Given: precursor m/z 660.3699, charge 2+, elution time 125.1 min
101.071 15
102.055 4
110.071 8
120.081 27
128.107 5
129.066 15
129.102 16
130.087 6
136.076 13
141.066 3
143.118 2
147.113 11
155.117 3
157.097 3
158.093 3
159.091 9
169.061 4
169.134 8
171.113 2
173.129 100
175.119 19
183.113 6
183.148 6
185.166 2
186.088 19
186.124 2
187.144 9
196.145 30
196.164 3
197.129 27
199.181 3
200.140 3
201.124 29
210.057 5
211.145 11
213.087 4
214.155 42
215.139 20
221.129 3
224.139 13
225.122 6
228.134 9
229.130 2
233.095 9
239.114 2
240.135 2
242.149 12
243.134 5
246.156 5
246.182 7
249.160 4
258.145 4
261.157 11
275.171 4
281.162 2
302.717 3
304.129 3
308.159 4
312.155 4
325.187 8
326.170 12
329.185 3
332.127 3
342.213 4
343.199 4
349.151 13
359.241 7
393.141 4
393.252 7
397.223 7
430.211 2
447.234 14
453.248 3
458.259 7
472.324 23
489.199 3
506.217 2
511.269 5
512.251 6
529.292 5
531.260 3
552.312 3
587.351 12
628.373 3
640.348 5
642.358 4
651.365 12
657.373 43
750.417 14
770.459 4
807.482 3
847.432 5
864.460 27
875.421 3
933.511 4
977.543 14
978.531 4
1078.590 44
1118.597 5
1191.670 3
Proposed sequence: QITLNYDIIAR
Posterior probability: 99%
Chemical formula: C59H98N16O18
Bond coverage: 10 of 10
Protein: CC domain-containing protein (CELE_Y51H7C.13, A0A7R9SVJ0)
Location: 285-295
Protein's organism: Caenorhabditis elegans
Residues whose order the peaks leave open: none
Identified fragments:
- 1078.590: y9
- 214.155: a2
- 864.460: y7
- 472.324: y4
- 175.119: y1
- 101.071: a1
- 977.543: y8
- 750.417: y6
- 136.076: immonium Y
- 224.139: b2-H2O
- 587.351: y5
- 326.170: b3-NH3
- 242.149: b2
- 651.365: precursor-H2O++
- 325.187: b3-H2O
- 359.241: y3
- 225.122: b2-NH3
- 246.156: y2
- 847.432: y7-NH3
- 343.199: b3
- 342.213: y3-NH3
- 393.141: internal NYD
- 158.093: y1-NH3
- 1191.670: y10
- 552.312: b5-H2O
- 229.130: y2-NH3
Apparently also in the isolation window: TVGQYIPLWNK, 2+, precursor 659.86. Ions: y1 147.113, b2 201.124, b3 258.145, y2 261.157, y3 447.234, y5 657.373, y6 770.459, y9 1118.597

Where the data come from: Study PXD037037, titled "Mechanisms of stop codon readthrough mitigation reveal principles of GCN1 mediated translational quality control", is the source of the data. Species listed for the study: Caenorhabditis elegans and Homo sapiens. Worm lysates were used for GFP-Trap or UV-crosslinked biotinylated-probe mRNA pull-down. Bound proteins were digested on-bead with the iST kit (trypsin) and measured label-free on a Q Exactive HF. The peptides result from digestion with trypsin. Fragmentation by HCD; spectra measured on Q Exactive HF.